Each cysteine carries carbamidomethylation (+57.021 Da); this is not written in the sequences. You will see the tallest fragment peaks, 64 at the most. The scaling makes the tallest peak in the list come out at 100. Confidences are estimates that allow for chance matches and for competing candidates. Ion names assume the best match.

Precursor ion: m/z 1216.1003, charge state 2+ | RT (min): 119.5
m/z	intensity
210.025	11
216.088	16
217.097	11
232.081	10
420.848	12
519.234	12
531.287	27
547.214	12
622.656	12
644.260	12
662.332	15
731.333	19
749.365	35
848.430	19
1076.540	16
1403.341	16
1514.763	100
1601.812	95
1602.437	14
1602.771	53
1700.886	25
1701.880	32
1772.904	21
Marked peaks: 531.287 y6 | 662.332 y7 +M | 749.365 y8 +S | 848.430 y9 +V | 1076.540 y11 +DI | 1514.763 y15 | 1601.812 y16 +S | 1700.886 y17 +V | 731.333 b7 | 1701.880 y17 isotope
ID: IGQTEMAVSPVNQDIVSMGANAAK (prob. 0.90)
Mods: none | Chemical formula: C101H171N29O36S2 | Calculated monoisotopic mass: 2430.1883 Da | Mass error: -0.9 ppm | Observed mass: 2430.186 Da | Order not fixed by the main ion series: I1-A7, P10-Q13, D14-I15, G19-K24

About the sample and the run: Biological source: Staphylococcus aureus. Recorded for this sample: material: cytoplasmic proteins; method: label-free nanoLC-MS/MS. Digestion was done with trypsin.